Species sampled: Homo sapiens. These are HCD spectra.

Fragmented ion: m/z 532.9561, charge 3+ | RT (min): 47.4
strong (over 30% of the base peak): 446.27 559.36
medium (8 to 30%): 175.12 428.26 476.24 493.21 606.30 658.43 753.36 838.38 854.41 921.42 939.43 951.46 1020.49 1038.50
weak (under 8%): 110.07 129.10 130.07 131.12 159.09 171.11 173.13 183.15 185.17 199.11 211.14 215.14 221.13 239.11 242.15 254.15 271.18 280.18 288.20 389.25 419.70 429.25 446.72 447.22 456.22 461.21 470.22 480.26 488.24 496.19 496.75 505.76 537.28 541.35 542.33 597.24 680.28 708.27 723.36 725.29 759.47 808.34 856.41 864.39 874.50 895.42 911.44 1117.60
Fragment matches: y1 +R at 175.12 | y2 +I at 288.20 | y3 +T at 389.25 | y4 +G at 446.27 | y5 +L at 559.36 | y5++ at 280.18 | y6 +V at 658.43 | y7 +T at 759.47 | y8 +D at 874.50 | y10 +GW at 1117.60 | b2 +LQ at 242.15 | b4 +TH at 480.26 | b5 +G at 537.28 | b6 +W at 723.36 | b7 +D at 838.38 | b7++ at 419.70 | b8 +T at 939.43 | b8++ at 470.22 | b9 +V at 1038.50 | y2-NH3 at 271.18 | y4-H2O at 428.26 | y4-NH3 at 429.25 | y5-H2O at 541.35 | y5-NH3 at 542.33 | b8-H2O at 921.42 | b8-H2O++ at 461.21 | b9-H2O at 1020.49 | a8 at 911.44 | internal-LG at 171.11 | internal-TI at 215.14 | internal-TH at 239.11 | internal-HGWD at 496.19 | imm. H at 110.07 | imm. W at 159.09
Possible identities:
1. LQTHGWDTVLGTIR, probability 99%
PTMs: none
Calculated monoisotopic mass: 1595.8420 Da
Matched intensity: 70%
Source protein: T-cell surface glycoprotein CD1e, membrane-associated (CD1E, P15812)
Organism: Homo sapiens
Neutral mass: 1595.846 Da